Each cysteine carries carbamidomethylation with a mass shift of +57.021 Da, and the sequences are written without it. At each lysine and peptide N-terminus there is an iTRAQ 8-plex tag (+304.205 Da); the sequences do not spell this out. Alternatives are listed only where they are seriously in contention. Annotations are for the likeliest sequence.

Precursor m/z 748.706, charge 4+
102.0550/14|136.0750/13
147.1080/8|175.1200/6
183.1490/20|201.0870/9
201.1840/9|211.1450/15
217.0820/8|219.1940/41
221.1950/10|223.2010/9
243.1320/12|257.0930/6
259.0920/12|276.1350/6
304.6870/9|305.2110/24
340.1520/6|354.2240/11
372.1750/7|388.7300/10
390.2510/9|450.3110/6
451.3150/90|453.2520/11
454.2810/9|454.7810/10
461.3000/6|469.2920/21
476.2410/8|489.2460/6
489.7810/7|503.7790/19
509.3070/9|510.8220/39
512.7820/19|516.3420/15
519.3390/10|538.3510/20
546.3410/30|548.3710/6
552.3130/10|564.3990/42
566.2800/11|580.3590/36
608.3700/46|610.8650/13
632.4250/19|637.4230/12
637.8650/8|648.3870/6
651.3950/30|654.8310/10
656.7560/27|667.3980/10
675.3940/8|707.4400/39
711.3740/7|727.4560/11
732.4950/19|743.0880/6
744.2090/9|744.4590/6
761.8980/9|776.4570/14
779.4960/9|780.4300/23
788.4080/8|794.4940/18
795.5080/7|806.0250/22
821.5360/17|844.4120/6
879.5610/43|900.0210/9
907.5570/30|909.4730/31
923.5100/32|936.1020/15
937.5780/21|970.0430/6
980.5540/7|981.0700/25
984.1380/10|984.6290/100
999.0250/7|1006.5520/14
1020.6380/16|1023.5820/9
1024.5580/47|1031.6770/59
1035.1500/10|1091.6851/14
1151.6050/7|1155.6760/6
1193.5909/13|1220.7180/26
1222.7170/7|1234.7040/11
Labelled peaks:
451.3150: y1 +K
564.3990: y2 +I
821.5360: y5 +GTV
1031.6770: y7 +PI
516.3420: y7(2+)
732.4950: y8(2+) +K
806.0250: y9(2+) +F
879.5610: y10(2+) +F
936.1020: y11(2+) +I
984.6290: y12(2+) +P
656.7560: y12(3+)
1035.1500: y13(2+) +T
509.3070: b2 +FG
608.3700: b3 +V
707.4400: b4 +V
923.5100: b6 +SE
1024.5580: b7 +T
1234.7040: b9 +PI
981.0700: b12(2+) +FFK
776.4570: b5-18
1006.5520: b7-18
744.2090: p-18(4+)
744.4590: p-17(4+)
183.1490: int PI-28
211.1450: int PI
217.0820: int SE
937.5780: int PIFFK
102.0550: imm. E
305.2110: intact tag
Top hit: FGVVSETPIFFKPIGTVIK (confident)
Mods: only the fixed ones | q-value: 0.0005 | Protein: Protein fucoxanthin chlorophyll a/c protein (Lhcr6, B7G4U8)

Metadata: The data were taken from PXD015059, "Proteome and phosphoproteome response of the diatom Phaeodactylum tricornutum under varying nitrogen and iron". The sample was prepared from Phaeodactylum tricornutum. Sample conditions: material: cells. Peptides were produced with trypsin as the protease. The mass spectrometer used for acquisition was LTQ Orbitrap Velos.